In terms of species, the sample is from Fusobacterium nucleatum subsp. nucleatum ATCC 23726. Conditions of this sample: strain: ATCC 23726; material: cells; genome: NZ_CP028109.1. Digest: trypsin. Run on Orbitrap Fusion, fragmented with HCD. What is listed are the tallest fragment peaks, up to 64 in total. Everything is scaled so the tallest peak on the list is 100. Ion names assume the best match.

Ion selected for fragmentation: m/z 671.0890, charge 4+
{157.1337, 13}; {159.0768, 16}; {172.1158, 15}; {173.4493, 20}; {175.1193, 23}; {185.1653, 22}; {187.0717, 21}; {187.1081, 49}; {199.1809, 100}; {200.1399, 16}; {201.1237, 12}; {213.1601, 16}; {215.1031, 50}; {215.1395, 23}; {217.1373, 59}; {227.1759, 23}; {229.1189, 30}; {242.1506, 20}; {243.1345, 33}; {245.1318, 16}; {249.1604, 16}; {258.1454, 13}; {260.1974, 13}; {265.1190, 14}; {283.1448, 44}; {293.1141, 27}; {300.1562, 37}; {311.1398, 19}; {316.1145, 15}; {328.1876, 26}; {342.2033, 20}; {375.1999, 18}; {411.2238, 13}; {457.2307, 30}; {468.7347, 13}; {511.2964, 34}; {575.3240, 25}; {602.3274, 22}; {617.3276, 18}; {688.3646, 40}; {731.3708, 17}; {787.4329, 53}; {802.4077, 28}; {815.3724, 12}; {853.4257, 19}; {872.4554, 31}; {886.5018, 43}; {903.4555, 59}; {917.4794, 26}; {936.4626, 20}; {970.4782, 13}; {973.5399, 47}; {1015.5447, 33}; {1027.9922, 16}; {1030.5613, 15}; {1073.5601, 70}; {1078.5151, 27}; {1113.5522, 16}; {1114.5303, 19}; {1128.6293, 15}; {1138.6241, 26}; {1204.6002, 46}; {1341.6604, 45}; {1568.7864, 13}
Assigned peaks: y1 +R = 175.1193, y3 +AE = 375.1999, y5 +NI = 602.3274, y6 +E = 731.3708, y7 +A = 802.4077, y8 +T = 903.4555, y10 +GI = 1073.5601, y11 +M = 1204.6002, y12 +H = 1341.6604, y14 +NI = 1568.7864, y15++ +H = 853.4257, y17++ +AY = 970.4782, y18++ +D = 1027.9922, y19++ +T = 1078.5151, b2 +IL = 227.1759, b3 +D = 342.2033, b10 = 1113.5522, a2 = 199.1809, int. LDA = 300.1562
ID: ILDALTDAYHNIHMGITAENIAER, very high, 99%
Bond coverage: 16 of 23
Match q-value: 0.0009
Taxon: Fusobacterium nucleatum
Cleavage: one end was not made by the enzyme